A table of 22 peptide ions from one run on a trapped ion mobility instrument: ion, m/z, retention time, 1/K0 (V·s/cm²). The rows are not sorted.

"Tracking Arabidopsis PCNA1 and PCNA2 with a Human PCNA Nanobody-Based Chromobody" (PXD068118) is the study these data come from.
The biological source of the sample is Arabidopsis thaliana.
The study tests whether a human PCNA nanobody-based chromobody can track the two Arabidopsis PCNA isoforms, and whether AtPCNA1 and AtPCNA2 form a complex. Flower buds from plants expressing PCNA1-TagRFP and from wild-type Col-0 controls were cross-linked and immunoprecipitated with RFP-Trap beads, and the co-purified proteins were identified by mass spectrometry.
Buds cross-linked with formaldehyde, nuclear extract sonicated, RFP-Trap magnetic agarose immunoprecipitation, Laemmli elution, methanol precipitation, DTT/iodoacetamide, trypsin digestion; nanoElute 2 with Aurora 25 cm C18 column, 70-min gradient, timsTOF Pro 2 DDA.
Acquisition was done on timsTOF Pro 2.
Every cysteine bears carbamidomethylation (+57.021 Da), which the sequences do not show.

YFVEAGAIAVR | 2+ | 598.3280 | 44.6 min | 0.913
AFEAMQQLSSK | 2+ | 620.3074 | 31.7 min | 0.923
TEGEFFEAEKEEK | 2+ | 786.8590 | 22.6 min | 1.073
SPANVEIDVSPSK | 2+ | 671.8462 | 27.6 min | 0.960
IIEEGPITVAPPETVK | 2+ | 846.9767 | 48.7 min | 1.088
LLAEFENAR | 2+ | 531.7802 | 33.1 min | 0.849
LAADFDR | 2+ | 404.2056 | 19.8 min | 0.772
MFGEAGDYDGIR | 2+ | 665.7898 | 36.2 min | 0.955
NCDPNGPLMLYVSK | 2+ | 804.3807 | 51.6 min | 1.031
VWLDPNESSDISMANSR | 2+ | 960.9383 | 47.2 min | 1.124
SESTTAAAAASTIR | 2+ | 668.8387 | 18.5 min | 0.968
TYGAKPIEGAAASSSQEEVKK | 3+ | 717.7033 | 14.3 min | 1.018
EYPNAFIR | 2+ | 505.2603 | 33.3 min | 0.843
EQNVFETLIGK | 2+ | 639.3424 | 65.0 min | 0.925
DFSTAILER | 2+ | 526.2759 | 45.7 min | 0.845
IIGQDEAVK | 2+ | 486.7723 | 15.8 min | 0.821
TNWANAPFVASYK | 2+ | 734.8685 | 50.2 min | 0.987
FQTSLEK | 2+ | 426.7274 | 17.4 min | 0.767
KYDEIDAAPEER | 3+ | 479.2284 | 15.8 min | 0.760
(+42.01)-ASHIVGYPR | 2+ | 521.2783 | 26.1 min | 0.863
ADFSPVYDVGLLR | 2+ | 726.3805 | 66.8 min | 1.003
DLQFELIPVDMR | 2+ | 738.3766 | 74.4 min | 1.015